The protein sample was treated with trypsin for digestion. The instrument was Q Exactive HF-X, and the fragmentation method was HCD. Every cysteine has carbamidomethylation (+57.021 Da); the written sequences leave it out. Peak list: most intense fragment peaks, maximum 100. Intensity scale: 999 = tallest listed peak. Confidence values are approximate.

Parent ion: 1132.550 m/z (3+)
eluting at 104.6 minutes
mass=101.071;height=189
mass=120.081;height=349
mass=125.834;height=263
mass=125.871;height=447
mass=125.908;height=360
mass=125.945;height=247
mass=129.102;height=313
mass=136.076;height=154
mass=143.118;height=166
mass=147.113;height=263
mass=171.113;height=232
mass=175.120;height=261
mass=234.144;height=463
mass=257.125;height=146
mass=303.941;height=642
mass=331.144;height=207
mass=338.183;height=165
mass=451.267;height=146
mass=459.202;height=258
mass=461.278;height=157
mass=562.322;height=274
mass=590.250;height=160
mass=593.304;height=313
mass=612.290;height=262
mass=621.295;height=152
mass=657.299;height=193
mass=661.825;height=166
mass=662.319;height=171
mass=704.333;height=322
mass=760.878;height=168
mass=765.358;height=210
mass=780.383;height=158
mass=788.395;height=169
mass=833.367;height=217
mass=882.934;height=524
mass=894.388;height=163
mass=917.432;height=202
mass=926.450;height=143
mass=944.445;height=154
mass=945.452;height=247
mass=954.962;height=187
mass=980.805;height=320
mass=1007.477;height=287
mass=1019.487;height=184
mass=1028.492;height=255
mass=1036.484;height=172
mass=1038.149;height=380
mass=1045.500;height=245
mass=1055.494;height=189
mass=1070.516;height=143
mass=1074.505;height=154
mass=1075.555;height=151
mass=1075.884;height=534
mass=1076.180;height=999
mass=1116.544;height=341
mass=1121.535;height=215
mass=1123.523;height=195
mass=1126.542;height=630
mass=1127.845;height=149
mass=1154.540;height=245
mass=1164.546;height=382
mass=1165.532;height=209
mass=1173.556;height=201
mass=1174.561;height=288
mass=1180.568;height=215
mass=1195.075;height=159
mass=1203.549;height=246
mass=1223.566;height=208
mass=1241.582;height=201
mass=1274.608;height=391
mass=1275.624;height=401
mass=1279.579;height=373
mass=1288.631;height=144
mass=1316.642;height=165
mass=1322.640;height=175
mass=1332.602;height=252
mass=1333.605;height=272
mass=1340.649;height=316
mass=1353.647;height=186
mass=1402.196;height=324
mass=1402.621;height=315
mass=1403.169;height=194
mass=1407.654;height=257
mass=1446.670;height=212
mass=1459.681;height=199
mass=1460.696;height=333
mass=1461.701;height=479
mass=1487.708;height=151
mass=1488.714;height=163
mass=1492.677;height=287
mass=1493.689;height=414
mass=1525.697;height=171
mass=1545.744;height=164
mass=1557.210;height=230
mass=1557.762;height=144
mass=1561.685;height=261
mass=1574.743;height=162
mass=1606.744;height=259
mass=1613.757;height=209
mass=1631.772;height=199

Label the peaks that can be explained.
y1 +K = 147.113 | y2 +S = 234.144 | y4 +NL = 461.278 | y5 +T = 562.322 | y9 = 1036.484 | y11 +GA = 1164.546 | y12 +D = 1279.579 | y13 +K = 1407.654 | y13²⁺ = 704.333 | y14²⁺ +L = 760.878 | y16²⁺ +PF = 882.934 | y17²⁺ +S = 926.450 | y18²⁺ +G = 954.962 | y19²⁺ +F = 1028.492 | y21²⁺ +SV = 1121.535 | y22²⁺ +F = 1195.075 | y26²⁺ = 1402.196 | y29³⁺ +GDH = 1038.149 | b2 +AV = 171.113 | b6 = 593.304 | b8 +GD = 765.358 | b9 +E = 894.388 | b10 +I = 1007.477 | b11 +F = 1154.540 | b12 +S = 1241.582 | b12²⁺ = 621.295 | b13 +V = 1340.649 | b14 +F = 1487.708 | b16 +GS = 1631.772 | b21²⁺ = 1116.544 | b23²⁺ +GA = 1180.568 | b25²⁺ +SE = 1288.631 | y1-H2O = 129.102 | y17-H2O²⁺ = 917.432 | y19-H2O²⁺ = 1019.487 | y27-H2O²⁺ = 1461.701 | b12-H2O = 1223.566 | b12-H2O²⁺ = 612.290 | b13-H2O = 1322.640 | b13-H2O²⁺ = 661.825 | b16-H2O = 1613.757 | b28-NH3²⁺ = 1459.681 | a2 = 143.118 | prec-H2O³⁺ = 1126.542 | Imm-F = 120.081 | b14 iso1 = 1488.714

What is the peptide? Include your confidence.
1. AVIGDHGDEIFSVFGSPFLKDGASEEETNLSK (99%)